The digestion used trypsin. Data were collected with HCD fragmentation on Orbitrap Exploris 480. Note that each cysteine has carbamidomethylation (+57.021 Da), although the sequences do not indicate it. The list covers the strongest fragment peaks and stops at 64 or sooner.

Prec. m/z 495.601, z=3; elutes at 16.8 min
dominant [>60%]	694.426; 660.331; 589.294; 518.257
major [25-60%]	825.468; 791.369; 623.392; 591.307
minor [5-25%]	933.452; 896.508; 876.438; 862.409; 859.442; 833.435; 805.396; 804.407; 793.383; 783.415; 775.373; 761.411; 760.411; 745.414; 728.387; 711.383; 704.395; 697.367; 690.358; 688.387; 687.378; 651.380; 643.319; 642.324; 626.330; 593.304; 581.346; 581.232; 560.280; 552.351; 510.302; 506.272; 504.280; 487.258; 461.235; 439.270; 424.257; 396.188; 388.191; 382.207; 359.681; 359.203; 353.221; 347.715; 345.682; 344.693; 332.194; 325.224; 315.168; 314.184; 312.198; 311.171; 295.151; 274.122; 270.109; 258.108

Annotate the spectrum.
int. EQ at 258.11, int. AAM at 274.12, y6++ at 295.15, b7++ at 312.20, y3-H2O at 314.18, y3-NH3 at 315.17, y3 at 332.19, b8++ at 347.72, int. PAAI at 353.22, y8++ at 396.19, int. PAAIA at 424.26, b5 at 439.27, y4 at 461.24, y5 at 518.26, b6 at 552.35, y6 at 589.29, b7 at 623.39, y7-H2O at 642.32, y7 at 660.33, b8 at 694.43, y8 at 791.37, b9 at 825.47, y9 at 862.41, b10 at 896.51, y10 at 933.45

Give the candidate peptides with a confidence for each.
AKPAAIAAMAAGEQGK
Reliability: 99%
Likely co-fragmented peptide: LVHDVGGDPSFSPR (3+, m/z 494.92): y3 at 359.20, y4 at 506.27, y5 at 593.30, y6 at 690.36, b8 at 793.38